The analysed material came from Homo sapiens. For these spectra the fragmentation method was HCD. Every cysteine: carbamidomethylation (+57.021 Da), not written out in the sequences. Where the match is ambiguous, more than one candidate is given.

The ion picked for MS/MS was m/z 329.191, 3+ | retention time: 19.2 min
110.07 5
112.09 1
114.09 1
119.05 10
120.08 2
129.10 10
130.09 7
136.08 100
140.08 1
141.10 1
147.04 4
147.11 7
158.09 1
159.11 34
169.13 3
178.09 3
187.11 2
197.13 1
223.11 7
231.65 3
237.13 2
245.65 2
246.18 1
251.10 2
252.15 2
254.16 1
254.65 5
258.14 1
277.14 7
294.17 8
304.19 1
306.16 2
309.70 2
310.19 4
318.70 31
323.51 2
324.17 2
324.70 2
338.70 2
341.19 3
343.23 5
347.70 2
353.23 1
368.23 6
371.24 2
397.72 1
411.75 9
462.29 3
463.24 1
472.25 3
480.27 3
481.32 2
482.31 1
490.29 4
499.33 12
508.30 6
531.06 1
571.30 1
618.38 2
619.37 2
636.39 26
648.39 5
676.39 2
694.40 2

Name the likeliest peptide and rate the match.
{"YSVHRPVK": "99%"}

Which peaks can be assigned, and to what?
136.08 = Imm-Y | 159.11 = int. SV-CO | 318.70 = y5++ | 636.39 = y5+ | 499.33 = y4+ | 129.10 = y1-H2O+ | 411.75 = y7++ | 294.17 = int. HR | 130.09 = y1-NH3+ | 223.11 = a2+ | 147.11 = y1+ | 368.23 = y6++ | 110.07 = Imm-H | 343.23 = y3+ | 310.19 = y5-NH3++ | 490.29 = int. VHRP | 480.27 = int. SVHR | 169.13 = int. PV-CO | 481.32 = y4-H2O+ | 323.51 = precursor-NH3+++ | 306.16 = int. SVH-H2O | 187.11 = int. SV | 237.13 = int. VH | 619.37 = y5-NH3+ | 251.10 = b2+ | 324.17 = int. SVH | 482.31 = y4-NH3+ | 197.13 = int. PV | 353.23 = int. RPV | 112.09 = Imm-R-NH3 | 246.18 = y2+ | 254.16 = int. RP

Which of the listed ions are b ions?
b2.